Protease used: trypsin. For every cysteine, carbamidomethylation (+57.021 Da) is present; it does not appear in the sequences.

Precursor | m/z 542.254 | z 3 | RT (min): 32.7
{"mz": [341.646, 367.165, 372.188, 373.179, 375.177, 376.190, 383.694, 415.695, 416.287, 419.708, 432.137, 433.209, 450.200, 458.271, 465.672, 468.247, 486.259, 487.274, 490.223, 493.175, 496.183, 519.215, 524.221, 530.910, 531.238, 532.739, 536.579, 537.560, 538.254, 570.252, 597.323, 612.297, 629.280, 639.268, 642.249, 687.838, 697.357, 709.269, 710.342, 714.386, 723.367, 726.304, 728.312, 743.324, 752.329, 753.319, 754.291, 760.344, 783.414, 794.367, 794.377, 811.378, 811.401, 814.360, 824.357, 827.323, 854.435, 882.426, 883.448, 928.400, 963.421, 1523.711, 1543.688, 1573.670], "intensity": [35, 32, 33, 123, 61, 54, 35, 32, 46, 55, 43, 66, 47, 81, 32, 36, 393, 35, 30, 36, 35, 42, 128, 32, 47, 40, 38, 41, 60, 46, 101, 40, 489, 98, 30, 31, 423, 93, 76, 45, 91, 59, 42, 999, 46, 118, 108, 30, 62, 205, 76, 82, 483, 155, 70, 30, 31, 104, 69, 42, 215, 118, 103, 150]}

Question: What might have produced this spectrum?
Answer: TDRLPNNANFCFR (confidence 0.99)

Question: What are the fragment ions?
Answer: 629.280 -> y4; 743.324 -> y5; 814.360 -> y6; 928.400 -> y7; 570.252 -> y9²⁺; 1523.711 -> y12; 373.179 -> b3; 486.259 -> b4; 697.357 -> b6; 811.401 -> b7; 882.426 -> b8; 726.304 -> y5-NH3; 468.247 -> b4-H2O; 794.377 -> b7-NH3; 433.209 -> b8-NH3²⁺; 490.223 -> b9-NH3²⁺; 458.271 -> a4; 854.435 -> a8; 536.579 -> precursor-NH3³⁺